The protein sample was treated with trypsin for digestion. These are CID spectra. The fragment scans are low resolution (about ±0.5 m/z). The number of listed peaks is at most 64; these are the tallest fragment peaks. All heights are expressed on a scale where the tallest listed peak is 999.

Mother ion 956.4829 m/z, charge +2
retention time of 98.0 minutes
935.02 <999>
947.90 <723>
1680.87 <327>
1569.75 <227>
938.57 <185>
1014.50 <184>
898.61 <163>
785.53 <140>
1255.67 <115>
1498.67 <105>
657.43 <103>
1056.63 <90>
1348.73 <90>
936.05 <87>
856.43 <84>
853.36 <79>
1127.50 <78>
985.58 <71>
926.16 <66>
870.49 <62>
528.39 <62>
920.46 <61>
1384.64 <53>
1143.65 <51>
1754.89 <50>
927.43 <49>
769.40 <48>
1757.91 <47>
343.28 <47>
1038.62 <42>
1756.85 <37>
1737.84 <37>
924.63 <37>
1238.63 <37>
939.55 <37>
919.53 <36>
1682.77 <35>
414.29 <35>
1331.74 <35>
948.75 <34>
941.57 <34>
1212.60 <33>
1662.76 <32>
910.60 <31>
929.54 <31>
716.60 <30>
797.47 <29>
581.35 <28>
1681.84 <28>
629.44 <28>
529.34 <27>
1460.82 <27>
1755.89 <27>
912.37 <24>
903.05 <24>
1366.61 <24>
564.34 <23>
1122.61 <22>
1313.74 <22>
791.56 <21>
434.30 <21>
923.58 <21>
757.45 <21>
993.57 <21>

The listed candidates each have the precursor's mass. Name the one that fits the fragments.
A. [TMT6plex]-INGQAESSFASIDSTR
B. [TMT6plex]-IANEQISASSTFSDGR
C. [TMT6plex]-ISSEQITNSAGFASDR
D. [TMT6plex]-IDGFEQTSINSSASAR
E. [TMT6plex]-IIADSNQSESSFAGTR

B, which is [TMT6plex]-IANEQISASSTFSDGR. Matched b and y ions by option: 5 for A, 24 for B, 5 for C, 7 for D and 5 for E.

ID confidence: 99%
Fragment matches:
ion	m/z
y4	434.30
y5	581.35
y7	769.40
y8	856.43
y9	927.43
y10	1014.50
y11	1127.50
y12	1255.67
y13	1384.64
y14	1498.67
y15	1569.75
b1	343.28
b2	414.29
b3	528.39
b4	657.43
b6	898.61
b7	985.58
b8	1056.63
b9	1143.65
b11	1331.74
b14	1680.87
b15	1737.84
y12-NH3	1238.63
y13-H2O	1366.61
b8-H2O	1038.62
b10-H2O	1212.60
b11-H2O	1313.74
b12-H2O	1460.82
b14-H2O	1662.76
a4	629.44
a5	757.45
a6	870.49
b5 or y15++	785.53
prec-H2O++	947.90
b3 M+1	529.34
b14 M+1	1681.84